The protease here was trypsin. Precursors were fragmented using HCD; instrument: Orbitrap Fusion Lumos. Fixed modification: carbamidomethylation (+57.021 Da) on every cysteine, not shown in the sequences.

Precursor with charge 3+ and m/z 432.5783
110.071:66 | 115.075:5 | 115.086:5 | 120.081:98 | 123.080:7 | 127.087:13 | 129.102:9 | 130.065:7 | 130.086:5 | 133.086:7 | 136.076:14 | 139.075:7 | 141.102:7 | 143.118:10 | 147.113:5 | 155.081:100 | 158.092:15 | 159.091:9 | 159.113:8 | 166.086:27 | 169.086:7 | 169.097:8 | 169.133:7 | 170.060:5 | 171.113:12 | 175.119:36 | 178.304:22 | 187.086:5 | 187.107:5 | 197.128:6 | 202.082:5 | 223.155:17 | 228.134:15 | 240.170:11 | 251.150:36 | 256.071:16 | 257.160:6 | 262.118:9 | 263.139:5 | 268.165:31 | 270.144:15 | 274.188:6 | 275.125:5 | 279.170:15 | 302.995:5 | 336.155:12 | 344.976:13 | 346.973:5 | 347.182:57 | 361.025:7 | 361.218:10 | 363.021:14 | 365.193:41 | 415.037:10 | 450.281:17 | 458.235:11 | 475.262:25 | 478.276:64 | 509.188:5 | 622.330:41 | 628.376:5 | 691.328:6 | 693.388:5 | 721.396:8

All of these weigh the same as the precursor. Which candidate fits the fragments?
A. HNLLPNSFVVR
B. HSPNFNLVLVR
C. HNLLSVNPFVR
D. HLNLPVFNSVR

Answer: D

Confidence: 99%
Fragment matches: imm(H) at 110.071; imm(F) at 120.081; y1-NH3 at 158.092; internal SV-CO at 159.113; internal SV-H2O at 169.097; internal PV-CO at 169.133; y1 at 175.119; internal SV at 187.107; internal PV at 197.128; internal NS at 202.082; a2 at 223.155; internal LN at 228.134; b2 at 251.150; y2-NH3 at 257.160; internal FN at 262.118; y2 at 274.188; b3-H2O at 347.182; y3 at 361.218; b3 at 365.193; a4 at 450.281; y4-NH3 at 458.235; y4 at 475.262; b4 at 478.276; y5 at 622.330; y6 at 721.396